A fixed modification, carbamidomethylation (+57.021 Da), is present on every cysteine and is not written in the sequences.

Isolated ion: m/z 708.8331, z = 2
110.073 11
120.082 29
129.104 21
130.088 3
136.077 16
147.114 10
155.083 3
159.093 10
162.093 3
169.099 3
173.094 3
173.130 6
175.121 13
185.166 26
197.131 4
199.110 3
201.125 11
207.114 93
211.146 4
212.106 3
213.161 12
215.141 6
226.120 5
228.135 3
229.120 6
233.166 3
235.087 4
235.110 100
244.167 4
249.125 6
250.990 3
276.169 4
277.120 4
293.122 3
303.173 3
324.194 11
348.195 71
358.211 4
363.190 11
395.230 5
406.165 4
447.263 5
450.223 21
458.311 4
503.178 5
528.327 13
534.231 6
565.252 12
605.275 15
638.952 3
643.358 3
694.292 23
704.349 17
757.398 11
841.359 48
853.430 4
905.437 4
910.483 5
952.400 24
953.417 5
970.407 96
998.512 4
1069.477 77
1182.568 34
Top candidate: SFLVEFEDSTDK [99%]
Mods: none
Elemental formula: C63H93N13O24
Theoretical neutral mass: 1415.6456 Da
Mass error: +4.2 ppm
Protein match: Carbonic anhydrase 5B, mitochondrial (CA5B, Q9Y2D0)
Fragment annotation:
m/z 147.114: y1
m/z 363.190: y3
m/z 450.223: y4
m/z 565.252: y5
m/z 694.292: y6
m/z 841.359: y7
m/z 970.407: y8
m/z 1069.477: y9
m/z 1182.568: y10
m/z 235.110: b2
m/z 348.195: b3
m/z 447.263: b4
m/z 129.104: y1-H2O
m/z 130.088: y1-NH3
m/z 952.400: y8-H2O
m/z 207.114: a2
m/z 185.166: internal-LV-CO
m/z 201.125: internal-VE-CO
m/z 213.161: internal-LV
m/z 229.120: internal-VE
m/z 249.125: internal-EF-CO
m/z 277.120: internal-EF
m/z 406.165: internal-EFE
m/z 120.082: imm(F)

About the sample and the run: Species of origin: Homo sapiens. Fragmentation: HCD.